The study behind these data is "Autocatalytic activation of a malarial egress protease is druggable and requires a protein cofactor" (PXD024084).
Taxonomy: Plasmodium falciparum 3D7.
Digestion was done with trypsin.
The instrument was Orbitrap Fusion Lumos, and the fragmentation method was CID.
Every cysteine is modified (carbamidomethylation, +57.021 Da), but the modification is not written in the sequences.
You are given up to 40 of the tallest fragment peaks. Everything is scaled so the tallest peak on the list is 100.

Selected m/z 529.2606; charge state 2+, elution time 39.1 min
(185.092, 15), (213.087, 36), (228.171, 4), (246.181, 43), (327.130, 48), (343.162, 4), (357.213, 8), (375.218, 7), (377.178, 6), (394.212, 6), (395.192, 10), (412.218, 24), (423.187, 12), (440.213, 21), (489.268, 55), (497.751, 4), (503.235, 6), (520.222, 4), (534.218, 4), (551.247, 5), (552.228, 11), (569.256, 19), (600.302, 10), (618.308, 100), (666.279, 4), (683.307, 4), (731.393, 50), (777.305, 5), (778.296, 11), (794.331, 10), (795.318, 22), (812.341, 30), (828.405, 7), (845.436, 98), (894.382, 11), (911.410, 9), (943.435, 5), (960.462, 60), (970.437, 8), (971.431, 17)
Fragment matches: y2 +VK (246.18), y4 +NE (489.27), y5 +E (618.31), y6 +L (731.39), y7 +N (845.44), y8 +D (960.46), b2 +PD (213.09), b3 +N (327.13), b4 +L (440.21), b5 +E (569.26), b7 +NE (812.34), b8 +V (911.41), y2-18 (228.17), y3-18 (357.21), y5-18 (600.30), y7-17 (828.41), y8-17 (943.44), b4-17 (423.19), b5-18 (551.25), b5-17 (552.23), b6-17 (666.28), b7-18 (794.33), b7-17 (795.32), b8-17 (894.38), a2 (185.09), a4 (412.22), int(DNL) (343.16)
Sequence: PDNLENEVK [0.99]
Modifications: none
Elemental formula: C44H72N12O18
Calculated monoisotopic mass: 1056.5088 Da
Intensity explained: 89%
Cleavages seen: 7 of 8
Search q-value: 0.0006
Protein match: Serine-repeat antigen protein 6 (SERA6, Q9TY96)
Organism: Plasmodium falciparum
Observed mass: 1056.507 Da